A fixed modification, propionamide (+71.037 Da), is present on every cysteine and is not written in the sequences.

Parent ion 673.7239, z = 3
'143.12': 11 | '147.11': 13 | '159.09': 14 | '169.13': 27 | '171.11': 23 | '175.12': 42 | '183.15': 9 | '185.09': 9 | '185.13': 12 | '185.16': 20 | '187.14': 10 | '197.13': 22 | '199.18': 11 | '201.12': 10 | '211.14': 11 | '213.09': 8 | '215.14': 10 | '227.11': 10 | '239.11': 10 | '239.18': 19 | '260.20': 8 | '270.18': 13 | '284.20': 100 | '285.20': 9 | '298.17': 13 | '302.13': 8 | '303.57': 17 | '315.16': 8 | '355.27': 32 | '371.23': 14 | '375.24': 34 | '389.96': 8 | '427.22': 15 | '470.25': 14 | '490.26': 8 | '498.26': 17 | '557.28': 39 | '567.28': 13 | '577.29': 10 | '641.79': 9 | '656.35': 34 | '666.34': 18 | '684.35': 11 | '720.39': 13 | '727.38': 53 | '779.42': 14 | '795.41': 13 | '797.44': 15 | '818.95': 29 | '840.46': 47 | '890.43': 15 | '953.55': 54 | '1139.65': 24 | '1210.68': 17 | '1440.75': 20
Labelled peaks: y1 at 175.12, y4 at 470.25, y5 at 557.28, y6 at 656.35, y7 at 727.38, y8 at 840.46, y9 at 953.55, y11 at 1139.65, y12 at 1210.68, y14 at 1440.75, y16++ at 818.95, b2 at 171.11, b3 at 284.20, a2 at 143.12, int VP-CO at 169.13, int IA at 185.13, int VP at 197.13, int VT at 201.12, int GLV at 270.18, int PVT at 298.17, int TEA at 302.13, int ASVI at 371.23, int PVTE at 427.22, int PVTEA at 498.26
Peptide: LGLVPVTEASVIIAVSSAHR
Match confidence: confident, 99%
Mods: none
Elemental formula: C90H155N25O27
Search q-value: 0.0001
Source protein: Molybdopterin synthase catalytic subunit (MOCS2, A4FUY7)
Location: 125-144
Order taken from the database: L1-G2, P5-V6, T7-E8, S10-V11, S17-H19

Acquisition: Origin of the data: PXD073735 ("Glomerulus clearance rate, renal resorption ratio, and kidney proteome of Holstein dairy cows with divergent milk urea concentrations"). Sampled organism(s): Bos taurus. Conditions of this sample: strain: German Holstein; material: kidney cortex and medulla; medium: total mixed ration, 15% crude protein. Proteins were cut into peptides with trypsin. Which instrument? Q Exactive HF.